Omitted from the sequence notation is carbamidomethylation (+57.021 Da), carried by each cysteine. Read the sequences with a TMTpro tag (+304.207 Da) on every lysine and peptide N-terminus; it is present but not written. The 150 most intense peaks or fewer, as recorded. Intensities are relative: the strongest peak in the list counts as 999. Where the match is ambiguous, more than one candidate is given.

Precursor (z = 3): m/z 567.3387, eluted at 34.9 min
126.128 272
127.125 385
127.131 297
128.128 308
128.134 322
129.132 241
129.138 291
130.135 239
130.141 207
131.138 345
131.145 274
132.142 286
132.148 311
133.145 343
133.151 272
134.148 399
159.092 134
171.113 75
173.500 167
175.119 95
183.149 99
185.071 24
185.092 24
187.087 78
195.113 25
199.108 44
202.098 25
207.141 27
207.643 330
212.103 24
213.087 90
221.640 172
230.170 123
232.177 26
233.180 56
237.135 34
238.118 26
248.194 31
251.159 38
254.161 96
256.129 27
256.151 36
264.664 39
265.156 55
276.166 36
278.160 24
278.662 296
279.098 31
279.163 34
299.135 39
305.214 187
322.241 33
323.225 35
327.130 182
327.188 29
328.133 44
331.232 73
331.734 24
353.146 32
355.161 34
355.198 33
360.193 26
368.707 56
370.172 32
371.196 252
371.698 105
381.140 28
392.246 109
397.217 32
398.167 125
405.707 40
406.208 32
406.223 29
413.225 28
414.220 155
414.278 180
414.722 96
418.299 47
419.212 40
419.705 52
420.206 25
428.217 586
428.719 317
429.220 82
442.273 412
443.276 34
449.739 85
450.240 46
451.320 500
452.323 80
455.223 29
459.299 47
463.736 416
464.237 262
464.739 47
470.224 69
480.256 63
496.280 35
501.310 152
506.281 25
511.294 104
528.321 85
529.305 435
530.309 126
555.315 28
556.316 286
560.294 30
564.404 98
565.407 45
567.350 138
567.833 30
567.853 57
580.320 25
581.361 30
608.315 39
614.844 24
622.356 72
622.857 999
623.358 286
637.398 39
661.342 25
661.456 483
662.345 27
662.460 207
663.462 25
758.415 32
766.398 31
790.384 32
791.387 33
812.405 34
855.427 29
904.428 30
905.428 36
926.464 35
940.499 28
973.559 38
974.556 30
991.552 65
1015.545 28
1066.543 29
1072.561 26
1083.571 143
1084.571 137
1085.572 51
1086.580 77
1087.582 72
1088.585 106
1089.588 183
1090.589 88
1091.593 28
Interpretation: SHPDNAIPIK - 99%
Calculated mass: 1698.9914 Da
Error: +1.7 ppm
Matched intensity: 57%
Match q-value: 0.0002
From protein: CTD nuclear envelope phosphatase 1 (Ctdnep1, Q3B7T6)
Location: 194-203
Taxon: Rattus norvegicus
Order taken from the database: P3-D4
Labelled peaks: 126.128 reporter ion; 127.125 reporter ion; 127.131 reporter ion; 128.128 reporter ion; 128.134 reporter ion; 129.132 reporter ion; 129.138 reporter ion; 130.135 reporter ion; 130.141 reporter ion; 131.138 reporter ion; 131.145 reporter ion; 132.142 reporter ion; 132.148 reporter ion; 133.145 reporter ion; 133.151 reporter ion; 134.148 reporter ion; 256.151 b2-H2O++; 265.156 b2++; 305.214 whole tag; 327.130 internal PDN; 328.133 internal PDN M+1; 331.232 y3++; 331.734 y3++ M+1; 371.196 b4++; 371.698 b4++ M+1; 392.246 b1; 398.167 internal PDNA; 419.212 b5-H2O++; 419.705 b5-NH3++; 420.206 b5-NH3++ M+1; 428.217 b5++; 428.719 b5++ M+1; 429.220 b5++ M+2; 451.320 y1; 452.323 y1 M+1; 455.223 b6-NH3++; 463.736 b6++; 464.237 b6++ M+1; 464.739 b6++ M+2; 501.310 a2; 511.294 b2-H2O; 529.305 b2; 530.309 b2 M+1; 560.294 b8-NH3++; 564.404 y2; 565.407 y2 M+1; 661.456 y3; 662.460 y3 M+1; 663.462 y3 M+2; 855.427 b5; 926.464 b6

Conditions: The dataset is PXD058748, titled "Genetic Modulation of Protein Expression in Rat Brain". The biological source of the sample is Rattus norvegicus. Experimental condition: material: whole brain. Enzymatic digestion was performed using trypsin. Data were collected with HCD fragmentation on Orbitrap Fusion.